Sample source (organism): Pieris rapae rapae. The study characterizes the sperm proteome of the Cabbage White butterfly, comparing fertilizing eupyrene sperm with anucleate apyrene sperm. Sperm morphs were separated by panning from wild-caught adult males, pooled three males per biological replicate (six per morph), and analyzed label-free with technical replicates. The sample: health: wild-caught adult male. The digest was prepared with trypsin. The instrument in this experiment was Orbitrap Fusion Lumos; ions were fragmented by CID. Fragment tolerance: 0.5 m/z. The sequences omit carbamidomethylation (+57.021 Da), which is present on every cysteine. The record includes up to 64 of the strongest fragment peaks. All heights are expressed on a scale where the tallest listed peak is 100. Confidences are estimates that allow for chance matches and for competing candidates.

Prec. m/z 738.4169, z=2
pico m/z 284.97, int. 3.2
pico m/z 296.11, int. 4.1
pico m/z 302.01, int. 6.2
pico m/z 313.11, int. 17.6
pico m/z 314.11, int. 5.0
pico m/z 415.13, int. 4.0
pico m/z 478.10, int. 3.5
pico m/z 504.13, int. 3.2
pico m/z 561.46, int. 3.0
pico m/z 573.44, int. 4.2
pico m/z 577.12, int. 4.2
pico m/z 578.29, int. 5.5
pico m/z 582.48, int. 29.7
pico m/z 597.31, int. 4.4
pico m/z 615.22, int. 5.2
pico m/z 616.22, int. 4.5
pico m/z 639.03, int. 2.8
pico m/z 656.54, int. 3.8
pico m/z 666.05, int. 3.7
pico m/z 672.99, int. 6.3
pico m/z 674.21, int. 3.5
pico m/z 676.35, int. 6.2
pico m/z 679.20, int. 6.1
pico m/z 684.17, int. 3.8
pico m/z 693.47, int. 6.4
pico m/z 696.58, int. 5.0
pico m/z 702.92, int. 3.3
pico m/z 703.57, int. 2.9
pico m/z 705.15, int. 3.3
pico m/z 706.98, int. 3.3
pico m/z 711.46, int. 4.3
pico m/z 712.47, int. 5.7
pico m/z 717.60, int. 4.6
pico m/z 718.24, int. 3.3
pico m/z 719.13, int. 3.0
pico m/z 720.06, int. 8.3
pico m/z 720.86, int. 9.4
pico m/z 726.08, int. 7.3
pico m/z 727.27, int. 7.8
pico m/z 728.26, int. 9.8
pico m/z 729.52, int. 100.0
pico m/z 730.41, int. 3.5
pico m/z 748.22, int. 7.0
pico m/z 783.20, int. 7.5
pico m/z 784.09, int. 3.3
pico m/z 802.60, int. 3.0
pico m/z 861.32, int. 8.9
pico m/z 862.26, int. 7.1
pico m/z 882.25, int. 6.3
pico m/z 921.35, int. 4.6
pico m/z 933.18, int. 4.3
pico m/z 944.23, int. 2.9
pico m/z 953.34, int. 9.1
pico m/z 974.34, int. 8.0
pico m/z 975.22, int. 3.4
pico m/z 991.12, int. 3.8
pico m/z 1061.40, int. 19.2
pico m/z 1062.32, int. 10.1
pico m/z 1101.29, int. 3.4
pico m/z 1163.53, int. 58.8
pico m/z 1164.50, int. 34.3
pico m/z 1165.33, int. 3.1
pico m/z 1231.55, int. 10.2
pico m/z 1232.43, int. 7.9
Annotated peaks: 684.17 is y6, 783.20 is y7, 882.25 is y8, 953.34 is y9, 1163.53 is y11, 582.48 is y11(2+), 313.11 is b3, 693.47 is b7, 296.11 is b3-NH3, 577.12 is b6-NH3, 676.35 is b7-NH3, 284.97 is a3, 729.52 is parent-H2O(2+), 784.09 is y7+i, 1164.50 is y11+i
Call: QAIPIAVVAMTYAK (99%)
Molecular formula: C68H114N16O18S; Calculated monoisotopic mass: 1474.8218 Da; Precursor error: -1.7 ppm; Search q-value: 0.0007; Observed mass: 1474.819 Da; Order not shown by the fragments: Q1-I3, P4-I5, A9-K14